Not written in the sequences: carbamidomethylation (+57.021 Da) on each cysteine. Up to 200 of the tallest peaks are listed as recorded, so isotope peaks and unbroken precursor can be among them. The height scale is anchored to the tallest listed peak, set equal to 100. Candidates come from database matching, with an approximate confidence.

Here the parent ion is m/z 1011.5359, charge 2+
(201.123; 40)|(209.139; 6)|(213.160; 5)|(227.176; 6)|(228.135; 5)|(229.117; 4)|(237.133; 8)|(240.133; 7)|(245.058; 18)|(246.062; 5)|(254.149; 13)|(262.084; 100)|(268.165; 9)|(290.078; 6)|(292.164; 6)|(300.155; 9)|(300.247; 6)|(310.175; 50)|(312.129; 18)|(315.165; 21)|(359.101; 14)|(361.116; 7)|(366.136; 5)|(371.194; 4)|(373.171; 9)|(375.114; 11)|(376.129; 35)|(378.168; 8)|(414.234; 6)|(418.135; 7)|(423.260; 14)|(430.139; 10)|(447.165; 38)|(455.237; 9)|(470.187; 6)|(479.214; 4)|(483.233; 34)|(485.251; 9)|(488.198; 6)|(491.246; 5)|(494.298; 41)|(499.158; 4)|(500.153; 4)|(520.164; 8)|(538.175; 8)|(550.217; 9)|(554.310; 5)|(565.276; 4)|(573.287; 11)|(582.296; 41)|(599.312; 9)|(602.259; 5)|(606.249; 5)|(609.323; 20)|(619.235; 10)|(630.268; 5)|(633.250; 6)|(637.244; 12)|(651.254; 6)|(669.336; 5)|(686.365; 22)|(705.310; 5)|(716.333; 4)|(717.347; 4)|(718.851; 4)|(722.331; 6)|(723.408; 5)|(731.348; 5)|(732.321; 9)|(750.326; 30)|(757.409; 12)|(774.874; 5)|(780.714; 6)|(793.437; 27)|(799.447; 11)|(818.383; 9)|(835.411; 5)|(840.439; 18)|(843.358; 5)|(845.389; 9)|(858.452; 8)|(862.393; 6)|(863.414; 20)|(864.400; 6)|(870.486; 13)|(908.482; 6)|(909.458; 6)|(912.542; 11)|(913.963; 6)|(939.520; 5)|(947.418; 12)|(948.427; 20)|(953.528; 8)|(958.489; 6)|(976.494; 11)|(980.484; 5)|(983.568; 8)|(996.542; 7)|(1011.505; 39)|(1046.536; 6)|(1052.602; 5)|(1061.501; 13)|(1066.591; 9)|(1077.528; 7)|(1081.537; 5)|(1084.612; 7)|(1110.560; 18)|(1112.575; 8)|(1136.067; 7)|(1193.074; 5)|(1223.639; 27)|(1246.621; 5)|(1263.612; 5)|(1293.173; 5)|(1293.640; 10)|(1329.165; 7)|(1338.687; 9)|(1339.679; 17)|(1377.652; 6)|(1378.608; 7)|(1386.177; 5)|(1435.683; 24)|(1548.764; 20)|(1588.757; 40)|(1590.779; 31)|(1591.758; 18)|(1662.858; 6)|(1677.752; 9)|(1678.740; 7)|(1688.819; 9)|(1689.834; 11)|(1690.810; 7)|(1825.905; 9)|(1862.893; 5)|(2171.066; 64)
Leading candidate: LSGDDYVLLSEKDILATVA
Confidence in the match: 0.99
Precursor mass error: +0.2 ppm; Matched intensity: 14%; Measured neutral mass: 2021.057 Da; Order not shown by the fragments: L1-S2, G3-D4, S10-D13, L15-A19
Labelled peaks: 201.123 -> b2, 240.133 -> b3-H2O, 373.171 -> b4, 470.187 -> b5-H2O, 488.198 -> b5, 633.250 -> b6-H2O, 651.254 -> b6, 722.331 -> a7, 732.321 -> b7-H2O, 750.326 -> b7, 835.411 -> a8, 845.389 -> b8-H2O, 858.452 -> b16-NH3++, 863.414 -> b8, 908.482 -> b17-H2O++, 958.489 -> b9-H2O, 976.494 -> b9, 1435.683 -> b13, 1548.764 -> b14

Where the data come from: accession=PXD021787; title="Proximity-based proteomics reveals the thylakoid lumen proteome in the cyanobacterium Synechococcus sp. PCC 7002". Species listed for the study: Synechococcus sp. and Picosynechococcus sp. PCC 7002. APEX2 proximity labelling was used to map the thylakoid lumen proteome of the cyanobacterium Synechococcus sp. PCC 7002. Biotinylated proteins from cells expressing lumen-targeted PsbU-APEX2 were compared with those from cells expressing cytoplasmic GFP-APEX2 (two independent samples each) by label-free proteomics. Cleavage enzyme: trypsin. The instrument in this experiment was Q Exactive HF-X. Peaks come from MaxQuant's processed lists, in which most multiply charged fragments are given as 1+.